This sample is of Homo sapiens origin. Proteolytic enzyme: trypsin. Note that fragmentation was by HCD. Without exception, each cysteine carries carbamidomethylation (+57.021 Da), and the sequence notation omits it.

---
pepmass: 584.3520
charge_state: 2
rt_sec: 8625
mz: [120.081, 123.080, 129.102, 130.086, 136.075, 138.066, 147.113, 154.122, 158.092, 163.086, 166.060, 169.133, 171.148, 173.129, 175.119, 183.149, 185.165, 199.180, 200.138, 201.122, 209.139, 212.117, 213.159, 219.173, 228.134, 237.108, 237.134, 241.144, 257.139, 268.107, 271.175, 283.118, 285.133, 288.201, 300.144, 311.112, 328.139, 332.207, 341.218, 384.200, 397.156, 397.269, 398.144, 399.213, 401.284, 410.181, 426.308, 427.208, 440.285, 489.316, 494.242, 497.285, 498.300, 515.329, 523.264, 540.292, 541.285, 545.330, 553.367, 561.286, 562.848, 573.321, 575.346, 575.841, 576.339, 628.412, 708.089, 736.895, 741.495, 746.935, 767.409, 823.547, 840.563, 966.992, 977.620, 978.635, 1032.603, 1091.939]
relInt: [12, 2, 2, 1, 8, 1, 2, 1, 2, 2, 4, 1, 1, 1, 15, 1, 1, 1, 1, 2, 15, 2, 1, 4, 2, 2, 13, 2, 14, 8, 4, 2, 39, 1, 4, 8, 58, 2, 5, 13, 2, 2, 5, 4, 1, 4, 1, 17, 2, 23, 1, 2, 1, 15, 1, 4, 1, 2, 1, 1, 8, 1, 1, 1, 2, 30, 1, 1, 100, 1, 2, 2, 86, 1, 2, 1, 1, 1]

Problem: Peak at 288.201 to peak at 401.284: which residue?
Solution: The two peaks differ by 113.083; this matches leucine or isoleucine (L/I), residue mass 113.084.

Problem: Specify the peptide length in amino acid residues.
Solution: The peptide is 9 residues long.

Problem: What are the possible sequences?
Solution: (carb)-FHVLLNILR
Conf.: confident

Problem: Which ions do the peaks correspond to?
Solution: 741.495 [y6] | 840.563 [y7] | 328.139 [b2] | 628.412 [y5] | 489.316 [y8²⁺] | 427.208 [b3] | 175.119 [y1] | 209.139 [int. HV-CO] | 515.329 [y4] | 237.134 [int. HV] | 120.081 [imm. F] | 341.218 [int. LLN] | 271.175 [y2-NH3] | 540.292 [b4] | 300.144 [a2] | 399.213 [a3] | 228.134 [int. LN] | 576.339 [parent-NH3²⁺+i] | 767.409 [b6] | 823.547 [y7-NH3] | 440.285 [int. VLLN] | 158.092 [y1-NH3] | 163.086 [a1] | 977.620 [y8] | 200.138 [int. LN-CO] | 185.165 [int. VL-CO] | 575.841 [parent-NH3²⁺] | 498.300 [y4-NH3] | 288.201 [y2] | 401.284 [y3] | 575.346 [parent-H2O²⁺] | 213.159 [int. VL]

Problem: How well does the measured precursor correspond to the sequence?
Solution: Referenced to the computed m/z of 584.3535, the error is -2.5 ppm.